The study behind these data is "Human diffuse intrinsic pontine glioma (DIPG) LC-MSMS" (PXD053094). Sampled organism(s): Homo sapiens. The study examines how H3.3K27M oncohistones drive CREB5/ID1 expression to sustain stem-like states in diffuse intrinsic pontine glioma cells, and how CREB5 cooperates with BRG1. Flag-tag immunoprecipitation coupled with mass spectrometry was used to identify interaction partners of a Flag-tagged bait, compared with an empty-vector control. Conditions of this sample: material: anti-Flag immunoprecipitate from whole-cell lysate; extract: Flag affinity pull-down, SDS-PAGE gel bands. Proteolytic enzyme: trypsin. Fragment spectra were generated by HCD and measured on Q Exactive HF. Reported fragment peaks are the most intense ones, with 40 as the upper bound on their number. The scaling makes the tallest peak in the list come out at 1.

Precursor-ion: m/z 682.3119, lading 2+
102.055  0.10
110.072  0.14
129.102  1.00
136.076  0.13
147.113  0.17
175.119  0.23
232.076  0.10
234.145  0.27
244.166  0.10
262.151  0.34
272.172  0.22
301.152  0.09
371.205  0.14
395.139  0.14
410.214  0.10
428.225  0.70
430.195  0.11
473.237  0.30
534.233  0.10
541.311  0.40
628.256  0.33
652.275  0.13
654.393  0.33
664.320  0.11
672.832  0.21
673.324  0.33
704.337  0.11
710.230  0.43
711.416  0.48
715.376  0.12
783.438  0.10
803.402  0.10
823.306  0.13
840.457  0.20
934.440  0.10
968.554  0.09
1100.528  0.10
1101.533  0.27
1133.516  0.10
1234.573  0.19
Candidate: KGDEC(triox)ELLGHSK, 90%
PTMs: trioxidation on C5; Chemical formula: C54H90N16O23S; Error: +0.5 ppm; Share of listed intensity explained: 49%; Backbone bonds with an ion: 9 of 11; Protein: Elongation factor Tu, mitochondrial (TUFM, P49411); Residues: 289-300; Residues the ladder does not order: K1-D3
Identified fragments: y_1 +K at 147.113 | y_2 +S at 234.145 | y_3 +H at 371.205 | y_4 +G at 428.225 | y_5 +L at 541.311 | y_6 +L at 654.393 | y_7 +E at 783.438 | y_8 +C(triox) at 934.440 | b_3 +KGD at 301.152 | b_4 +E at 430.195 | b_6 +C(triox)E at 710.230 | b_7 +L at 823.306 | y_1-H2O at 129.102 | y_4-H2O at 410.214 | E immonium at 102.055 | H immonium at 110.072